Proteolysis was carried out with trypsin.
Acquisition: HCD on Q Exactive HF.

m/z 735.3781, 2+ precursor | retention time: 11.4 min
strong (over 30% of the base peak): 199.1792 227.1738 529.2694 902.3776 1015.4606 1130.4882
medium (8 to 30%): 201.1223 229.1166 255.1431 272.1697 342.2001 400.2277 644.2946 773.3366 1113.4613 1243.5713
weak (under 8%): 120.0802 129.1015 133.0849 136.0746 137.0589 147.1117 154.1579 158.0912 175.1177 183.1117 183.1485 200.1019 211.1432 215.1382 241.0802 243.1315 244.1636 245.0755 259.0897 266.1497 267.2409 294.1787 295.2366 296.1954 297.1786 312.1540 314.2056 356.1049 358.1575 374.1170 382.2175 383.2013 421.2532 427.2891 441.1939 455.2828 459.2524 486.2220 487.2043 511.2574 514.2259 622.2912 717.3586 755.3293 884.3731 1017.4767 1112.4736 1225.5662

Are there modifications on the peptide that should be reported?
Yes, this peptide has deamidation on N4.

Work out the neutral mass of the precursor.
First m/z − 1.00728, then × 2: 1468.742 Da.

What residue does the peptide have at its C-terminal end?
Arginine, i.e. R.

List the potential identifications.
LLIN[+0.9840]LEEDEQPR (high)

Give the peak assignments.
y1 +R 175.12 | y2 +P 272.17 | y3 +Q 400.23 | y4 +E 529.27 | y5 +D 644.29 | y6 +E 773.34 | y7 +E 902.38 | y8 +L 1015.46 | y9 +N[+0.9840] 1130.49 | y10 +I 1243.57 | y10^2+ 622.29 | b2 +LL 227.17 | b4 +IN[+0.9840] 455.28 | y1-NH3 158.09 | y2-NH3 255.14 | y3-H2O 382.22 | y3-NH3 383.20 | y4-H2O 511.26 | y6-H2O 755.33 | y7-H2O 884.37 | y9-H2O 1112.47 | y9-NH3 1113.46 | y10-H2O 1225.57 | a2 199.18 | a4 427.29 | int IN[+0.9840]-CO 201.12 | int LE-CO 215.14 | int IN[+0.9840] 229.12 | int EE-H2O 241.08 | int LE 243.13 | int ED 245.08 | int EE 259.09 | int LIN[+0.9840] 342.20 | int EED-H2O 356.10 | int N[+0.9840]LE 358.16 | int EED 374.12

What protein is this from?
non-specific serine/threonine protein kinase (AT9943_LOCUS10040, A0A7G2EM74), residues 450 to 461 (not unique: other genes encoding it, 3).

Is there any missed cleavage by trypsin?
Zero.

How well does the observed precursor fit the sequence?
Error +0.5 ppm vs. calculated m/z 735.3777.